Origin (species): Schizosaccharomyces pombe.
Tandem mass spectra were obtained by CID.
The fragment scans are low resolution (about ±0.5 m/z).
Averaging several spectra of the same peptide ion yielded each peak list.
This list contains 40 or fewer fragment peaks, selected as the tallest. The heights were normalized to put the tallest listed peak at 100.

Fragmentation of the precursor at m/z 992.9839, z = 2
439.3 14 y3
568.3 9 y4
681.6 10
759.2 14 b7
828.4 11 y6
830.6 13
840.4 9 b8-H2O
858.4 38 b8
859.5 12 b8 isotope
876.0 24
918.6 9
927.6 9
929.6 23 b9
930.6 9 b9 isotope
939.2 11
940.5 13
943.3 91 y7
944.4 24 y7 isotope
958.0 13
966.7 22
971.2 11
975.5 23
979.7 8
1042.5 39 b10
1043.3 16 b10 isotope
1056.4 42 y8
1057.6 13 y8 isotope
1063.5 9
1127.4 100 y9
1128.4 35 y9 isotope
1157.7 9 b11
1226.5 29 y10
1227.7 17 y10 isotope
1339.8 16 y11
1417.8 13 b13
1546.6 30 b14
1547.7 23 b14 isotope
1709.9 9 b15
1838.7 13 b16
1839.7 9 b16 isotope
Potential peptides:
1. VVAESC(+57.02)IVALDM(+15.99)IEYEK (prob. 99%)
Modifications: carbamidomethylation on C6 and oxidation on M12
Calculated mass: 1983.9533 Da
Protein match: Deoxyhypusine hydroxylase (lia1, Q9P6K9)
Order taken from the database: V1-C6, M12-I13